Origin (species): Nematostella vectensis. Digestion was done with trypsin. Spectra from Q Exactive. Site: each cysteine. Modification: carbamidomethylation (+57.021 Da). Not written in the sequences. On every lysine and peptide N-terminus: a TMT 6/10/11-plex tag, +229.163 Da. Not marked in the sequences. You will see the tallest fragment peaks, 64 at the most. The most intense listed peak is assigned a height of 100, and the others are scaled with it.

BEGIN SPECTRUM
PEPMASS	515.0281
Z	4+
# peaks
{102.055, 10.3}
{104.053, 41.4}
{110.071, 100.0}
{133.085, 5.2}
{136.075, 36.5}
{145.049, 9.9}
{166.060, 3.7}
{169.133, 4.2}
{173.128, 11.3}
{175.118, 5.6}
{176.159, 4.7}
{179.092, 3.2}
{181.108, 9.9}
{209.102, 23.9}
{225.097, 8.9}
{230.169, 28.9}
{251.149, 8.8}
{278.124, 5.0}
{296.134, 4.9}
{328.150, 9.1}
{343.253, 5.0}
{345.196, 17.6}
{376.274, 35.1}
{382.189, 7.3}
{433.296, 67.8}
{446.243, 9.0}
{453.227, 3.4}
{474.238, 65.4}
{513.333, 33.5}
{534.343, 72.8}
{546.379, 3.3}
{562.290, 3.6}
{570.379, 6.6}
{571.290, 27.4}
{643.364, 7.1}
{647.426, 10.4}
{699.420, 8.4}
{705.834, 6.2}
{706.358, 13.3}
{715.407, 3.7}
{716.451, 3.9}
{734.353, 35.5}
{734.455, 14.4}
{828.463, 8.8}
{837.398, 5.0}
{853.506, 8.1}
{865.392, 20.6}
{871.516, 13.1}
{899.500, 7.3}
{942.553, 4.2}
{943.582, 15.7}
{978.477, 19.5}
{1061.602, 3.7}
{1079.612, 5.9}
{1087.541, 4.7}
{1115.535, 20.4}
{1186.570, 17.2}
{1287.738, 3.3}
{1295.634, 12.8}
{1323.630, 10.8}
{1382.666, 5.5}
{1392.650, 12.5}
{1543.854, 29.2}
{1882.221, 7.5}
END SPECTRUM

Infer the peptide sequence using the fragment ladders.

Precursor: m/z 515.0281; charge: 4+; neutral mass: 2056.083 Da.

y series, read from the C-terminus, beginning at water plus a proton (19.018):
y1 376.274: +357.256 = K(+229.16)
y2 433.296: +57.022 = G
y3 534.343: +101.047 = T
y4 647.426: +113.083 = L/I
y5 734.455: +87.029 = S
y6 871.516: +137.061 = H
y7 942.553: +71.037 = A
y8 1079.612: +137.059 = H
Spacing between the final y ion and MH+: 977.48 = a stretch that the mass alone does not identify

b series, reading in from the N-terminus, initial value a proton (1.007):
b1 345.196: +344.189 = D with the terminal +229.16
b2 474.238: +129.042 = E
b3 571.290: +97.052 = P
b4 734.353: +163.063 = Y
b5 865.392: +131.039 = M
b6 978.477: +113.085 = L/I
b7 1115.535: +137.058 = H
b8 1186.570: +71.035 = A
b9 1323.630: +137.060 = H

Match = DEPYMLHAHSLTGK, mass (calc.) = 2056.082 Da. The mass differences alone cannot distinguish L from I.

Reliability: very high
Labelled peaks: imm E = 102.055 | imm M = 104.053 | imm H = 110.071 | imm Y = 136.075 | int. HA-CO = 181.108 | int. HA = 209.102 | int. HS = 225.097 | cleaved tag = 230.169 | int. LH = 251.149 | int. AHS-H2O = 278.124 | int. AHS = 296.134 | b1 = 345.196 | y1 = 376.274 | int. MLH = 382.189 | y2 = 433.296 | a2 = 446.243 | int. MLHA = 453.227 | b2 = 474.238 | y3 = 534.343 | b3 = 571.290 | y4 = 647.426 | b10(2+) = 705.834 | a4 = 706.358 | y5-H2O = 716.451 | b4 = 734.353 | y5 = 734.455 | a5 = 837.398 | y6-H2O = 853.506 | b5 = 865.392 | y6 = 871.516 | y7 = 942.553 | b6 = 978.477 | y8-H2O = 1061.602 | y8 = 1079.612 | a7 = 1087.541 | b7 = 1115.535 | b8 = 1186.570 | a9 = 1295.634 | b9 = 1323.630 | b10-H2O = 1392.650